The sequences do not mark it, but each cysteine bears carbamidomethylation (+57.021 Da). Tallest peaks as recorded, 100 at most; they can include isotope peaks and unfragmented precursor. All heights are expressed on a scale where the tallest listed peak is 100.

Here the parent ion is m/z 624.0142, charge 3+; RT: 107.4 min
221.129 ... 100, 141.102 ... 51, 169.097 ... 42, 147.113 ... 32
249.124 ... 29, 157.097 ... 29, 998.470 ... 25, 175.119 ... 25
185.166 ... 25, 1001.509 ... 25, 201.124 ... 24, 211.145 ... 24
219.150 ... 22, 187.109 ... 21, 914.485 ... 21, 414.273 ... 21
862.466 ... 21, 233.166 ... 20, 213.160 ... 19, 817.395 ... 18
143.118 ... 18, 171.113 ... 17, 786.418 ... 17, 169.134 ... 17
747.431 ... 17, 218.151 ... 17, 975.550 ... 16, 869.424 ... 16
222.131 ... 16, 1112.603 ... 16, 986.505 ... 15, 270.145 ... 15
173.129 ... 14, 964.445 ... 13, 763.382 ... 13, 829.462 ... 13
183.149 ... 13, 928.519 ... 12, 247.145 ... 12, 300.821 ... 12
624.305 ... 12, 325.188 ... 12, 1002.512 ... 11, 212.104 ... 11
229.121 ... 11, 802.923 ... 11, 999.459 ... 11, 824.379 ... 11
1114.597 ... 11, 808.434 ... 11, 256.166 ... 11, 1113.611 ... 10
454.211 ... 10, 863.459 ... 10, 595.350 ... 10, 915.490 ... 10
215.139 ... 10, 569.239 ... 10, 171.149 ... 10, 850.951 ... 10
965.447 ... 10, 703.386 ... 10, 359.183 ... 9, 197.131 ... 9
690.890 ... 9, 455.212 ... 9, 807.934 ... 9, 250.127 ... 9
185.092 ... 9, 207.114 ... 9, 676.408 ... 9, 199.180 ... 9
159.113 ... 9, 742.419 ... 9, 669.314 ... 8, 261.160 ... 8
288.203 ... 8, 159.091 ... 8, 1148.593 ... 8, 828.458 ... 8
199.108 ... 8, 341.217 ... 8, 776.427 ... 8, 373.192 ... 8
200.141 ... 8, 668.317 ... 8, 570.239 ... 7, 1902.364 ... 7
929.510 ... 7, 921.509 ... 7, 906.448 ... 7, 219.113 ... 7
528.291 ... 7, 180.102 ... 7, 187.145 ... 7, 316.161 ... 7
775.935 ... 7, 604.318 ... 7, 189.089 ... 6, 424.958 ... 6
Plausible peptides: {"GVVSFPIRVEPGM[Oxidation]APVAK": "90%"}
Mods: oxidation on M13
Molecular formula: C85H140N22O23S
Calculated monoisotopic mass: 1869.0182 Da
Mass error: +1.4 ppm
Measured neutral mass: 1869.021 Da
Fragment annotation: y1 at 147.11, y2 at 218.15, y3^2+ at 159.11, y4 at 414.27, y8 at 786.42, y13^2+ at 690.89, y15^2+ at 807.93, b2 at 157.10, b3 at 256.17, b17^2+ at 862.47, y2-H2O at 200.14, y2-NH3 at 201.12, y15-CH4SO^2+ at 775.94, b4-H2O at 325.19, y15^2+ 13C at 808.43

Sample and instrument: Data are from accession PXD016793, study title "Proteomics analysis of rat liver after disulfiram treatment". The sample under study is from Rattus norvegicus. Experimental condition: strain: Sprague-Dawley; material: liver; treatment: disulfiram; dose: 100 mg/kg body weight; medium: standard diet; time: 12 weeks. The digestion used trypsin. The spectra come from Q Exactive, and fragmentation was by HCD.